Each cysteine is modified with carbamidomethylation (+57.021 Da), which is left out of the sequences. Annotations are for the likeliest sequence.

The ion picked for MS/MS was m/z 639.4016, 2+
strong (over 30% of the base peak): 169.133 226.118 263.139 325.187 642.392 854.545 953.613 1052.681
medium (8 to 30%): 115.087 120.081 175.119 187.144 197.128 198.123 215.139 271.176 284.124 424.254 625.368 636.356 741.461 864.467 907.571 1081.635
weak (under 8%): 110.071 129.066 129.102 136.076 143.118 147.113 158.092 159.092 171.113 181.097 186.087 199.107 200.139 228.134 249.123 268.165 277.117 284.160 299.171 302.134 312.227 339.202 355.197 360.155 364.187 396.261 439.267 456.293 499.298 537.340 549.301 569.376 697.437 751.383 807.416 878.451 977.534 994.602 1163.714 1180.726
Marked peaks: y1 +R 175.119, y6 642.392, y7 +V 741.461, y8 +L 854.545, y9 +V 953.613, y10 +V 1052.681, b2 +PQ 226.118, b3 +V 325.187, b4 +V 424.254, b5 +L 537.340, y1-NH3 158.092, y2-NH3 271.176, y6-NH3 625.368, y11-NH3 1163.714, a2 198.123, a4 396.261, internal VA-CO 143.118, internal VP-CO 169.133, internal VA 171.113, internal VP 197.128, internal QV-CO 200.139, internal QV 228.134, internal PVA 268.165, internal VVL 312.227, internal PVAS 355.197
Peptide call: PQVVLVPVASLR - very high, 99%
Chemical formula: C59H104N16O15; Share of listed intensity explained: 60%; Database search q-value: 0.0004; Protein: phosphatidylinositol-3,5-bisphosphate 3-phosphatase (LOC118262807, A0A2H1WKH1); Species: Spodoptera frugiperda; Neutral mass: 1276.789 Da

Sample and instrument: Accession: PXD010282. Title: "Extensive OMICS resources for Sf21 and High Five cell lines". Species in the dataset: Spodoptera frugiperda and Trichoplusia ni. Protease: trypsin. Peaks come from MaxQuant's processed lists, in which most multiply charged fragments are given as 1+.